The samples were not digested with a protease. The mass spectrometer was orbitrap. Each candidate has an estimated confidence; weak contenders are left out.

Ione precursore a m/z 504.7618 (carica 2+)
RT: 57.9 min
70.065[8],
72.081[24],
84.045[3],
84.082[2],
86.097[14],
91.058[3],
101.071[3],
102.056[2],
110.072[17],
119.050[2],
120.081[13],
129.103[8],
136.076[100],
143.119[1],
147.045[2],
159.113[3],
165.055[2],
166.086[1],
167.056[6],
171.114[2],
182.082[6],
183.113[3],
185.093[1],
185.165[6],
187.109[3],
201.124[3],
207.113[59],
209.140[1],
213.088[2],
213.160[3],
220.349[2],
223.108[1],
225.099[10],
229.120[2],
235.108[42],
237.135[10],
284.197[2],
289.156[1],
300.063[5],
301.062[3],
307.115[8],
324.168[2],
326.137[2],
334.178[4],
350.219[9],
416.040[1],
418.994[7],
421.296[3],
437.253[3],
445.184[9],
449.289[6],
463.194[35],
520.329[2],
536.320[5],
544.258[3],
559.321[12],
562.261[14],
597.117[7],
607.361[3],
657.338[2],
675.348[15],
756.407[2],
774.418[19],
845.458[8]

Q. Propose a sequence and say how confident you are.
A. {"YAVLVHSGY": "99%"}

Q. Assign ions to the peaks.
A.
* 72.081 = imm(V)
* 86.097 = imm(L/I)
* 110.072 = imm(H)
* 136.076 = imm(Y)
* 143.119 = internal AV-CO
* 171.114 = internal AV
* 182.082 = y1
* 185.165 = internal VL-CO
* 207.113 = a2
* 209.140 = internal VH-CO
* 213.160 = internal VL
* 225.099 = internal HS
* 235.108 = b2
* 237.135 = internal VH
* 284.197 = internal AVL
* 324.168 = internal VHS
* 326.137 = y3
* 334.178 = b3
* 350.219 = internal LVH
* 437.253 = internal LVHS
* 445.184 = y4-H2O
* 449.289 = internal VLVH
* 463.194 = y4
* 544.258 = y5-H2O
* 562.261 = y5
* 657.338 = y6-H2O
* 675.348 = y6
* 756.407 = y7-H2O
* 774.418 = y7
* 845.458 = y8

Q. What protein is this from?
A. Ubiquitin carboxyl-terminal hydrolase 36 (USP36, Q9P275), residues 368 to 376.

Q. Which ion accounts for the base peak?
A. m/z 136.076 = imm(Y); the immonium ion of tyrosine.

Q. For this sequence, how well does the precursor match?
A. Using the theoretical m/z of 504.7611, one obtains an error of +1.4 ppm.

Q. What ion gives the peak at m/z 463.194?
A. The ion y4 gives the peak at m/z 463.194; it corresponds to the last 4 residues (HSGY), charge 1+.